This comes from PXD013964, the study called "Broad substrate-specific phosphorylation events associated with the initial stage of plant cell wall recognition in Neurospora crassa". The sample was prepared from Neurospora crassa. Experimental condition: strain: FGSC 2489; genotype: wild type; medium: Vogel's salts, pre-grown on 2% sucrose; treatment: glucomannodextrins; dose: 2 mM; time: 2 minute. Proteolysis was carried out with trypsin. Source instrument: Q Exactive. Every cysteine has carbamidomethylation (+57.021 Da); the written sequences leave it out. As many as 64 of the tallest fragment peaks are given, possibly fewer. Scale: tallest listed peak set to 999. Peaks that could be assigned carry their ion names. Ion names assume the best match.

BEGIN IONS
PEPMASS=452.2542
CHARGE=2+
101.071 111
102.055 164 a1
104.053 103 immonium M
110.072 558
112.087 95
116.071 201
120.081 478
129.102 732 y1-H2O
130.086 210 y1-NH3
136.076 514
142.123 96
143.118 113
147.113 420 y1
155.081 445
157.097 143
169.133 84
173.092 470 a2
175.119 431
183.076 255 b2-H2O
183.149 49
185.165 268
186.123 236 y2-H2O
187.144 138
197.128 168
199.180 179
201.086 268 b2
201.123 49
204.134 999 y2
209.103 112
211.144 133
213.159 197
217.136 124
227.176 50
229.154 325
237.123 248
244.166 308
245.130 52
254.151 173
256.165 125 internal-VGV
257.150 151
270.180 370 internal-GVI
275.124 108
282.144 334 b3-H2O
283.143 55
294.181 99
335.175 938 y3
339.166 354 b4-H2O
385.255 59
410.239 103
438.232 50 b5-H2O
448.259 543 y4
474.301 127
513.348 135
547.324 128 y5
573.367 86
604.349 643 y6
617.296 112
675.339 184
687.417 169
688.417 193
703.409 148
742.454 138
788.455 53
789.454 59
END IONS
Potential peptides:
#1 EAVGVIMGK [99%]
Chemical formula: C39H70N10O12S
Error: +4.8 ppm
Matched intensity: 48%
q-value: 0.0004
Source protein: Phospho-2-dehydro-3-deoxyheptonate aldolase (aro-6, Q7S715)
Location: 48-56
Taxon: Neurospora crassa
Measured neutral mass: 902.494 Da